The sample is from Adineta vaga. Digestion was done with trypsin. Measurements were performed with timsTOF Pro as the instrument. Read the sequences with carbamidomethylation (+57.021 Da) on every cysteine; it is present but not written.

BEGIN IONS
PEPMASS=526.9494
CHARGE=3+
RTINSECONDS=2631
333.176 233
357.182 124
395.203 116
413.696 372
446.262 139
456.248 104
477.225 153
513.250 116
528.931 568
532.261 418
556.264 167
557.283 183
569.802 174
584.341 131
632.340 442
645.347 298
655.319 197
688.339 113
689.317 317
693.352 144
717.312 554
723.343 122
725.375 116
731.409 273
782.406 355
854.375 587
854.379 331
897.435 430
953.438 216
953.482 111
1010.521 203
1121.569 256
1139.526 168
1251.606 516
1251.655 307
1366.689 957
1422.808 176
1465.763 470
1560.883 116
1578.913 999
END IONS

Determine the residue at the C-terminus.
It is arginine (R).

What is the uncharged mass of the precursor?
The calculation (m/z − 1.00728) × 3 returns 1577.826 Da.

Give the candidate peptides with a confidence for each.
IVDLQLDHIHGYR (high, 99%)

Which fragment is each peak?
y3 at 395.203, y4 at 532.261, y5 at 645.347, y6 at 782.406, y7 at 897.435, y8 at 1010.521, y9^2+ at 569.802, y10 at 1251.655, y11 at 1366.689, y12 at 1465.763, y9-17 at 1121.569, int(VDLQ) at 456.248

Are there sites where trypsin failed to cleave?
No.

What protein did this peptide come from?
Echinoderm microtubule-associated protein-like 6 (XAT740_LOCUS15433, A0A814K488, Adineta ricciae), residues 1500 to 1512; the same sequence is also encoded elsewhere (other genes: 12).

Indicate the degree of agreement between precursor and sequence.
The calculated value is m/z 526.9511, and the resulting error is -3.2 ppm.